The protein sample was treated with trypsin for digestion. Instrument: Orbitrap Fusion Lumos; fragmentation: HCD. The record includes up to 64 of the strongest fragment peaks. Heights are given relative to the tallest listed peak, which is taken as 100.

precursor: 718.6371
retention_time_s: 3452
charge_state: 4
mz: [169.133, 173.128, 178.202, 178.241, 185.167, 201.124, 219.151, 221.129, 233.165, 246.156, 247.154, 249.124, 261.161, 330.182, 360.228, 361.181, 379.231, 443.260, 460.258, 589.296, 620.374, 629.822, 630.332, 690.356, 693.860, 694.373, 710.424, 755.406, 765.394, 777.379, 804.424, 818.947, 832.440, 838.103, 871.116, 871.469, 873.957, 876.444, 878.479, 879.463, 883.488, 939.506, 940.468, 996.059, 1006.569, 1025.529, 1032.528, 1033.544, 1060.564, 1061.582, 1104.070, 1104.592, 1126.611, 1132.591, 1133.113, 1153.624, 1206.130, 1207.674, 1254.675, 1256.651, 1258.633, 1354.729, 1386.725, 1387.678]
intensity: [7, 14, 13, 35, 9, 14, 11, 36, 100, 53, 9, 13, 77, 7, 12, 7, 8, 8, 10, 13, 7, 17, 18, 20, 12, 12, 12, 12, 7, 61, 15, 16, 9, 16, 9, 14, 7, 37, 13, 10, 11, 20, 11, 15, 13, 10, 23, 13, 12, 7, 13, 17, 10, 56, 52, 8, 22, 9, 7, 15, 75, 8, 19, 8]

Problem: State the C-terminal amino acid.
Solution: Arginine (R)

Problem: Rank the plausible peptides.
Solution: LFVTFGSEILQHLKPEGVVSTEVDAR
Confidence: 99%

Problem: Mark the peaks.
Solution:
173.128 int(VT-CO)
201.124 int(VT)
221.129 int(TF-CO)
233.165 a2
246.156 y2
249.124 int(TF)
261.161 b2
360.228 b3
361.181 y3
443.260 b4-H2O
460.258 y4
589.296 y5
629.822 y12²⁺
693.860 y13²⁺
755.406 y21³⁺
777.379 y7
804.424 y22³⁺
818.947 y15²⁺
838.103 y23³⁺
871.116 y24³⁺
873.957 y16-H2O²⁺
876.444 y8
939.506 y17²⁺
996.059 y18²⁺
1032.528 y10
1060.564 y19²⁺
1104.070 y20²⁺
1132.591 y21²⁺
1133.113 b21-H2O²⁺
1206.130 y22²⁺
1256.651 y23²⁺
1258.633 y12
1354.729 b12-H2O
1386.725 y13

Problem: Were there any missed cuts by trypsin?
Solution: No missed sites.

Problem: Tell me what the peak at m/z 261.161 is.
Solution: m/z 261.161 is b2: the first 2 residues (LF), charge 1+.